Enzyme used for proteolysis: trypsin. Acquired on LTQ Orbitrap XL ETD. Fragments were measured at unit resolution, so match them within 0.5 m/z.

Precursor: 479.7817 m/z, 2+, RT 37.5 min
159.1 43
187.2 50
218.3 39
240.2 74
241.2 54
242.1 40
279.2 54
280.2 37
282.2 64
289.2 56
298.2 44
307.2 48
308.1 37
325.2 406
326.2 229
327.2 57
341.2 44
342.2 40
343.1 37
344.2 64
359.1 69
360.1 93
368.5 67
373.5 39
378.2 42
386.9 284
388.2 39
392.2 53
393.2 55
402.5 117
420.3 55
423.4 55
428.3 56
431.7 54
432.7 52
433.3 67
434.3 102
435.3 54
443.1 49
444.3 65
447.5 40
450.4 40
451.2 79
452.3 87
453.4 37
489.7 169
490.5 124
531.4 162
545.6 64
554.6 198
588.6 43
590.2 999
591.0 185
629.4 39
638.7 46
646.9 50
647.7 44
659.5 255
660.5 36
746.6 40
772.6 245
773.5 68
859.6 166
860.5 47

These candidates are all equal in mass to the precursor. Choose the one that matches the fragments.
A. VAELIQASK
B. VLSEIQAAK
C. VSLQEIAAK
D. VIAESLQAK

C.

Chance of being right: 99%
Identified fragments: 187.2 is b2+, 218.3 is y2+, 282.2 is b3-H2O+, 289.2 is y3+, 386.9 is y7++, 402.5 is y4+, 428.3 is b4+, 531.4 is y5+, 659.5 is y6+, 660.5 is y6+ isotope, 772.6 is y7+, 773.5 is y7+ isotope, 859.6 is y8+, 860.5 is y8+ isotope